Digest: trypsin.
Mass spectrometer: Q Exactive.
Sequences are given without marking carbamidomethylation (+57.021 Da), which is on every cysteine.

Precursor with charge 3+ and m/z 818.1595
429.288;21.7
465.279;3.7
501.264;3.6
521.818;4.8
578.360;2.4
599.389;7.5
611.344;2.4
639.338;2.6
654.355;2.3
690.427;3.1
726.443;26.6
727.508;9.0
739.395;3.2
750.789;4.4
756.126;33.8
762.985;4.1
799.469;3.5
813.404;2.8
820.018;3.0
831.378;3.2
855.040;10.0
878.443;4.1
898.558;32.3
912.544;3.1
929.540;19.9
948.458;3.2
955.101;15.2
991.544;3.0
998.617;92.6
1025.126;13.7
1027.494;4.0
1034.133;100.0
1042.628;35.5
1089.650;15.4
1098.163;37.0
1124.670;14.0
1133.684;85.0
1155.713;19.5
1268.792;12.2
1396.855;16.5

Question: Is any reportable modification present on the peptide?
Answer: No, none to report.

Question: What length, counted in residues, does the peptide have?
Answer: It has 24 residues.

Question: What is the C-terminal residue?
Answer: It is lysine (K).

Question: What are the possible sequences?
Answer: SVAQASLSALKQLIISDKGLPGKK 99%

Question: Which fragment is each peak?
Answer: y20++ (1034.133); y19++ (998.617); y22++ (1133.684); y21++ (1098.163); y10 (1042.628); y22+++ (756.126); y17++ (898.558); y4 (429.288); y9 (929.540); y11 (1155.713); y13 (1396.855); y18++ (955.101); y22-H2O++ (1124.670); y20-H2O++ (1025.126); y12 (1268.792); y16++ (855.040); y6 (599.389); y10++ (521.818); y14++ (762.985); y9++ (465.279); y11++ (578.360)